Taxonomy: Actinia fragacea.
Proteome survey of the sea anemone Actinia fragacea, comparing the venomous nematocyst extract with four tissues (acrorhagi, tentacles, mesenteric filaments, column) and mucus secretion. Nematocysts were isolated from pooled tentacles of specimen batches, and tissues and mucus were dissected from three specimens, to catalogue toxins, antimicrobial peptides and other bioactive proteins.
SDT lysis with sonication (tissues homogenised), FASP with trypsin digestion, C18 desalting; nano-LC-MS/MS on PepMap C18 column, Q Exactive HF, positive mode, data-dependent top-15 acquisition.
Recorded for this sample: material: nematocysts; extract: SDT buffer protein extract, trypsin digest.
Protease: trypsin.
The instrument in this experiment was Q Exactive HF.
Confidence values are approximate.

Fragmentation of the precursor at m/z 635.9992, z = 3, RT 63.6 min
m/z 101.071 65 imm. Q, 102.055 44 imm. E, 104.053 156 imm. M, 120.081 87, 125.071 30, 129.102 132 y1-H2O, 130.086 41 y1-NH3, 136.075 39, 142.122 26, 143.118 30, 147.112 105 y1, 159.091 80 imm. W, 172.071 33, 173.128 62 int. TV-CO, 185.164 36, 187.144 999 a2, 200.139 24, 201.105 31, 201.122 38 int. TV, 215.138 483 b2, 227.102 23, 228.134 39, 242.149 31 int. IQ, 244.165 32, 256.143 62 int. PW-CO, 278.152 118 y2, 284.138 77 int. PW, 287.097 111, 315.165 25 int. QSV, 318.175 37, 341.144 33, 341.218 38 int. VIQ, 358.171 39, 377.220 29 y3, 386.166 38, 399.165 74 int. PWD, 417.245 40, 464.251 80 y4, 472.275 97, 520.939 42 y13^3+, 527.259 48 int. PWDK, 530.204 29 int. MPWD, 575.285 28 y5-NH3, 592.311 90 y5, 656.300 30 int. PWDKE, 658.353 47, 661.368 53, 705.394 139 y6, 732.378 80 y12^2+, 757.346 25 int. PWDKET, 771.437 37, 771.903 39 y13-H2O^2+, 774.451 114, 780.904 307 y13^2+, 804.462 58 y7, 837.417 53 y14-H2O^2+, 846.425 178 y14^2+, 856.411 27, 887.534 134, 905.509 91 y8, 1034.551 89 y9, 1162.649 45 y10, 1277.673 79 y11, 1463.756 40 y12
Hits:
#1 TIMPWDKETVIQSVMK, 0.99
PTMs: none
Mass error: +0.9 ppm
Matched intensity: 77%
Bond coverage: 14 of 15
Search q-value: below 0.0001
Measured neutral mass: 1904.976 Da
Likely co-fragmented peptide: GNDVIIMLVGNK, 2+, precursor 636.85. Ions: b2 172.071, b3 287.097, y3 318.175, b4 386.166, y4 417.245, y6 661.368, y7 774.451, y8 887.534